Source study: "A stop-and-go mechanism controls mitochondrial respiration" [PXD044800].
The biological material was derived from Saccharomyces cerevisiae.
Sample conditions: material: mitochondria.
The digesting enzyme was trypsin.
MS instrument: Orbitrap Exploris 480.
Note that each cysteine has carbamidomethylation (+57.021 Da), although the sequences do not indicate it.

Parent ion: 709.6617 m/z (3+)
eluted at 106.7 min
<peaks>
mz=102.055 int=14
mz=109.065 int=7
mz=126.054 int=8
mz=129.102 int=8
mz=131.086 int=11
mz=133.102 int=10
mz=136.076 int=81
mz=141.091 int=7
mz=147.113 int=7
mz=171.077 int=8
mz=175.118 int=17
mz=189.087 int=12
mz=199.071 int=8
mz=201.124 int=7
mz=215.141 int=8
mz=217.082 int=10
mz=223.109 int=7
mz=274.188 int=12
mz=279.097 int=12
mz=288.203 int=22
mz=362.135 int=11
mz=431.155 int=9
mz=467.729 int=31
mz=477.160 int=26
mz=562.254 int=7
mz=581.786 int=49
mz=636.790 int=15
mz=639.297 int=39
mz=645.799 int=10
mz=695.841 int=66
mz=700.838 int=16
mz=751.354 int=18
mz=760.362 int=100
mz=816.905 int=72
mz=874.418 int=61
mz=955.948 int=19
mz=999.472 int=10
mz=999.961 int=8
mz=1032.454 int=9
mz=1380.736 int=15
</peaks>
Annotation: y1 +R = 175.118, y2 +L = 288.203, y7^2 = 467.729, y9^2 +ID = 581.786, y10^2 +D = 639.297, y11^2 +L = 695.841, y12^2 +E = 760.362, y13^2 +L = 816.905, y14^2 +D = 874.418, y15^2 +Y = 955.948, y16^2 +S = 999.472, b2 +ES = 217.082, y8-NH3 = 1032.454, y12-H2O^2 = 751.354, b2-H2O = 199.071, b3-H2O = 362.135, b4-H2O = 477.160, a1 = 102.055, a2 = 189.087, internal YD = 279.097, Y immonium = 136.076
Candidates, best first:
1. ESYDLELDIDNCRSELR [0.99]
Chemical formula: C87H139N25O35S
Mass error: +2.2 ppm
Cleavages seen: 11 of 16
Source protein: MIOREX complex component 9 (MRX9, Q07349)
Location: 277-293
Stretches of unproven order: I9-D10, N11-E15